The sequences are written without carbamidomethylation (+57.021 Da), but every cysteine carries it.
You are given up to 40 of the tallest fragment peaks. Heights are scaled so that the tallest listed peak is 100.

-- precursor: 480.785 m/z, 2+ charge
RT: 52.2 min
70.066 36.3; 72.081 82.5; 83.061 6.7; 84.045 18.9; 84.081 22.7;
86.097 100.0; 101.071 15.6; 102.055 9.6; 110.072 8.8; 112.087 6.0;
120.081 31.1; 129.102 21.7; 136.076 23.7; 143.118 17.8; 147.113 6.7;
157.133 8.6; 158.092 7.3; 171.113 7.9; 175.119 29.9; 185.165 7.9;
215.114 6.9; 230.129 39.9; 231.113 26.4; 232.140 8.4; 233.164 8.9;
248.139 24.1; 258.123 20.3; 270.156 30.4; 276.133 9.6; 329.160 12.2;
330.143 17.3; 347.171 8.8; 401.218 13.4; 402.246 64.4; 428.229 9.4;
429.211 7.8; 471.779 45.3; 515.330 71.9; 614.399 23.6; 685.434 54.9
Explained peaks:
175.119	y1 +R
232.140	y2 +G
402.246	y4 +GL
515.330	y5 +I
614.399	y6 +V
685.434	y7 +A
276.133	b2 +QF
347.171	b3 +A
158.092	y1-NH3
215.114	y2-NH3
258.123	b2-H2O
329.160	b3-H2O
330.143	b3-NH3
428.229	b4-H2O
429.211	b4-NH3
101.071	a1
248.139	a2
471.779	p-H2O++
143.118	internal AV-CO
171.113	internal AV
72.081	imm. V
84.045	imm. Q-NH3
86.097	imm. L/I
112.087	imm. R-NH3
120.081	imm. F
Best match: QFAVIGLGR
Confidence: confident
Modifications: none
Formula: C44H73N13O11
Monoisotopic mass: 959.5553 Da
Share of listed intensity explained: 72%
Precursor neutral mass: 959.555 Da
Stretches of unproven order: Q1-F2, G6-L7

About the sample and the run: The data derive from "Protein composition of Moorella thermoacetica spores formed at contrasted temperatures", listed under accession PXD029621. Sample: Moorella thermoacetica ATCC 39073. Sample conditions: strain: ATCC 39073; material: spores; treatment: sporulation at 55 °C; medium: meat liver agar; extract: total spore protein extract. Proteins were digested with trypsin. Instrument used: Exactive Plus. Fragmentation used: HCD.